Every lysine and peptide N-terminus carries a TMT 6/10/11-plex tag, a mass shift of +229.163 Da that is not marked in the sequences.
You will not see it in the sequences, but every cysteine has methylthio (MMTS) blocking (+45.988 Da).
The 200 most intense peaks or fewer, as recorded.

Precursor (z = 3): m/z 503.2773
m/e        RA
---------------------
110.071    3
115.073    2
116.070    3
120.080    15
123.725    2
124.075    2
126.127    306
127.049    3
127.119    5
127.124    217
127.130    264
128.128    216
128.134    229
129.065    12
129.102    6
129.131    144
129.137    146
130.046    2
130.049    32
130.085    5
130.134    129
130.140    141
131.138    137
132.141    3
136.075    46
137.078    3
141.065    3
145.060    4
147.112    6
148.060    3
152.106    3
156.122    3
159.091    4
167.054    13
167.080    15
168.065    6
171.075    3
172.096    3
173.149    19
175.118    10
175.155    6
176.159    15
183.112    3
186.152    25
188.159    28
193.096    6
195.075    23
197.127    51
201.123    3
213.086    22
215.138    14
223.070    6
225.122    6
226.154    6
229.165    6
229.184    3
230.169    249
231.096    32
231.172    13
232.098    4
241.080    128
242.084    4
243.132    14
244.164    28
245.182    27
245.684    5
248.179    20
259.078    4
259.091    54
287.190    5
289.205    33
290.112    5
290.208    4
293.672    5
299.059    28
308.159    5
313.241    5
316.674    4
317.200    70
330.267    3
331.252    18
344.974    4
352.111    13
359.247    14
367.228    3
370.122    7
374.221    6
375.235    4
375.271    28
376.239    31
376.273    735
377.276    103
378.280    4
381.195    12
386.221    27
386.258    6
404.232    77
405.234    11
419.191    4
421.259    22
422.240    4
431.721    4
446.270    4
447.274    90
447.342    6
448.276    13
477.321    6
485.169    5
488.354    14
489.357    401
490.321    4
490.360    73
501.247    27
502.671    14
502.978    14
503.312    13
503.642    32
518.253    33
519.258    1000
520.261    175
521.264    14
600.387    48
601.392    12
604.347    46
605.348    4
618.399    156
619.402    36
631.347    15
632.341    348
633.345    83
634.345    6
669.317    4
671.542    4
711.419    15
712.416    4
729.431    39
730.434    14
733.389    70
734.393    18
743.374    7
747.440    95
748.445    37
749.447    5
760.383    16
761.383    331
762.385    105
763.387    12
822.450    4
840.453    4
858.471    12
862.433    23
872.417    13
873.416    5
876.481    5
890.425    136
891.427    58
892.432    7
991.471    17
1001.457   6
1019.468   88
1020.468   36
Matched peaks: 126.127 -> tag reporter, 127.119 -> tag reporter, 127.124 -> tag reporter, 127.130 -> tag reporter, 128.128 -> tag reporter, 128.134 -> tag reporter, 129.131 -> tag reporter, 129.137 -> tag reporter, 130.134 -> tag reporter, 130.140 -> tag reporter, 131.138 -> tag reporter, 132.141 -> tag reporter 13C, 215.138 -> int LE-28, 225.122 -> int LE-18, 230.169 -> cleaved tag, 231.096 -> int EE-28, 231.172 -> cleaved tag 13C, 232.098 -> int EE-28 13C, 241.080 -> int EE-18, 242.084 -> int EE-18 13C, 243.132 -> int LE, 245.182 -> y2^2+, 245.684 -> y2^2+ 13C, 259.091 -> int EE, 289.205 -> a1, 290.208 -> a1 13C, 317.200 -> b1, 359.247 -> y1-17, 374.221 -> y4^2+, 376.239 -> a2, 376.273 -> y1, 377.276 -> y1 13C, 378.280 -> y1 13C2, 386.221 -> b2-18, 404.232 -> b2, 405.234 -> b2 13C, 489.357 -> y2, 490.360 -> y2 13C, 501.247 -> b3-18, 519.258 -> b3, 520.261 -> b3 13C, 521.264 -> b3 13C2, 600.387 -> y3-18, 601.392 -> y3-18 13C, 604.347 -> a4, 605.348 -> a4 13C, 618.399 -> y3, 619.402 -> y3 13C, 632.341 -> b4, 633.345 -> b4 13C, 634.345 -> b4 13C2, 729.431 -> y4-18, 730.434 -> y4-18 13C, 733.389 -> a5, 734.393 -> a5 13C, 743.374 -> b5-18, 747.440 -> y4, 748.445 -> y4 13C, 749.447 -> y4 13C2, 761.383 -> b5, 762.385 -> b5 13C, 763.387 -> b5 13C2, 858.471 -> y5-18, 862.433 -> a6, 872.417 -> b6-18, 873.416 -> b6-18 13C, 876.481 -> y5, 890.425 -> b6, 891.427 -> b6 13C, 892.432 -> b6 13C2, 991.471 -> a7, 1001.457 -> b7-18, 1019.468 -> b7, 1020.468 -> b7 13C
Sequences that fit:
1) SSDLEEELK - confident, 99%
Calculated monoisotopic mass: 1506.8183 Da
Explained intensity: 88%
From protein: Tropomyosin alpha-4 chain (Tpm4, P09495)
Protein positions: 154-162

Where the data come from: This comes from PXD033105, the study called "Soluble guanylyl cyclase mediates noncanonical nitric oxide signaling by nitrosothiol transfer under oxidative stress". Species listed for the study: Mus musculus and Rattus norvegicus. The protein sample was treated with trypsin for digestion. The experiment used Q Exactive HF as its mass spectrometer.